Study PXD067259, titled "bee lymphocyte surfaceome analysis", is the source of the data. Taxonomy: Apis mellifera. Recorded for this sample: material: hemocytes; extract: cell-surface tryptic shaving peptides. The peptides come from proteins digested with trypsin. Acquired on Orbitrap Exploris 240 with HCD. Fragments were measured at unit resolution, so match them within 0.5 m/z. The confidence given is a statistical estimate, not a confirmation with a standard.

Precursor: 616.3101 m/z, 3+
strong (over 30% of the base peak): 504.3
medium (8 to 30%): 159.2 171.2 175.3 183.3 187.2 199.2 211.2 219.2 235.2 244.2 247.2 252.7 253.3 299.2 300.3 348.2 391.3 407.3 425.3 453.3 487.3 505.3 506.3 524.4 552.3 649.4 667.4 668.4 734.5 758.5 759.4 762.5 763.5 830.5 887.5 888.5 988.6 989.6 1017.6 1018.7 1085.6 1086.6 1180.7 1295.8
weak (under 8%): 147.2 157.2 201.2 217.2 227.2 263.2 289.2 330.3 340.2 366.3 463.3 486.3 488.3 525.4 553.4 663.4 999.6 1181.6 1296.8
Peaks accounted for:
m/z 175.3: y1+
m/z 407.3: y3+
m/z 504.3: y4+
m/z 252.7: y4++
m/z 667.4: y5+
m/z 830.5: y6+
m/z 887.5: y7+
m/z 988.6: y8+
m/z 1085.6: y9+
m/z 1295.8: y11+
m/z 187.2: b2+
m/z 552.3: b5+
m/z 649.4: b6+
m/z 762.5: b7+
m/z 1017.6: b10+
m/z 1180.7: b11+
m/z 157.2: y1-H2O+
m/z 289.2: y2-NH3+
m/z 487.3: y4-NH3+
m/z 999.6: b10-H2O+
m/z 663.4: b12-H2O++
m/z 159.2: a2+
m/z 524.4: a5+
m/z 734.5: a7+
m/z 488.3: y4-NH3+ 13C
m/z 505.3: y4+ 13C
m/z 553.4: b5+ 13C
m/z 668.4: y5+ 13C
m/z 763.5: b7+ 13C
m/z 888.5: y7+ 13C
m/z 989.6: y8+ 13C
m/z 1018.7: b10+ 13C
m/z 1086.6: y9+ 13C
m/z 1296.8: y11+ 13C
ID: VSLDHPIPTGYYPTMR
Conf.: confident, 99%
Elemental formula: C84H127N21O24S | Matched intensity: 65% | Bonds covered: 11 of 15 | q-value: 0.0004 | Protein match: Hexamerin 70b (Hex70b, Q6J4Q1) | Residues the ladder does not order: V1-S2, L3-H5, T14-M15